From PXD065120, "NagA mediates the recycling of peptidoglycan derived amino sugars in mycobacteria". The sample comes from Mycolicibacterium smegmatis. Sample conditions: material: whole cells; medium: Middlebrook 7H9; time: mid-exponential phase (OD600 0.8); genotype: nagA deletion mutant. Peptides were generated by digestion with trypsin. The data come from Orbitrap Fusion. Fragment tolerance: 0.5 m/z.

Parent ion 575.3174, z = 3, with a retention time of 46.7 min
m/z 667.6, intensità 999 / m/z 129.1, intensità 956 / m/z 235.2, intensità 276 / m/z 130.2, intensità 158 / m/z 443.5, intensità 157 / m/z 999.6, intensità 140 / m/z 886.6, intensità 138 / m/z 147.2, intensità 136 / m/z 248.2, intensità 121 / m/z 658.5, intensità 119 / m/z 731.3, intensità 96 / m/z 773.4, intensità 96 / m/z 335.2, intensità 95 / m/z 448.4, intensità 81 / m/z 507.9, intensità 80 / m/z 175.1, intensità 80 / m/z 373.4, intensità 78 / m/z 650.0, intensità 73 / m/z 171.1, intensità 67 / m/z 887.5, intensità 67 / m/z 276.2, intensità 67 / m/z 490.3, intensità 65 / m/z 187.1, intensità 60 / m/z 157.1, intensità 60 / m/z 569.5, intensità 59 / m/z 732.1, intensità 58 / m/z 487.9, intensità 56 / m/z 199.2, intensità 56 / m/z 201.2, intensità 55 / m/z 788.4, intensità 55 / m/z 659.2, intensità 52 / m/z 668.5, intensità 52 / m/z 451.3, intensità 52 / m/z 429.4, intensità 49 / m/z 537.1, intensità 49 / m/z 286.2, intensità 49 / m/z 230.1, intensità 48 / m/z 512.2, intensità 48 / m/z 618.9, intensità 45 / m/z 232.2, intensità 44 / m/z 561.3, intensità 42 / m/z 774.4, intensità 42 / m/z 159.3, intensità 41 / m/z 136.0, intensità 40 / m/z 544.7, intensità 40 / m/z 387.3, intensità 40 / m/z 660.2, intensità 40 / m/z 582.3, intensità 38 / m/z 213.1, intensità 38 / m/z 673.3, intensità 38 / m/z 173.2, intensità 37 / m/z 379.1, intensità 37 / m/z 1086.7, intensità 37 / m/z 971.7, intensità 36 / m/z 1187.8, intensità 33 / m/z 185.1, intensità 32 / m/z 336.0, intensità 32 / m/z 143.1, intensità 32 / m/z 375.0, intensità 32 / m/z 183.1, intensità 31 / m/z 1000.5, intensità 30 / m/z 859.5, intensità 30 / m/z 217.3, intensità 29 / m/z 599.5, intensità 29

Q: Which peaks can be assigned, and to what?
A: 129.1 (y1-H2O), 136.0 (Y immonium), 147.2 (y1), 230.1 (y2-H2O), 235.2 (a2), 248.2 (y2), 335.2 (y3), 448.4 (y4), 561.3 (y5), 582.3 (b9++), 618.9 (y10++), 658.5 (y11-H2O++), 667.6 (y11++), 731.3 (y12++)

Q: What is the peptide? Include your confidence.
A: {"DFKPYRNELIISTK": "99%"}

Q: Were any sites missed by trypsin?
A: The peptide has 1, after R6.

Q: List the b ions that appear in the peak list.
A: b9.

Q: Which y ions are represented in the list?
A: y1, y2, y3, y4, y5, y10, y11 and y12.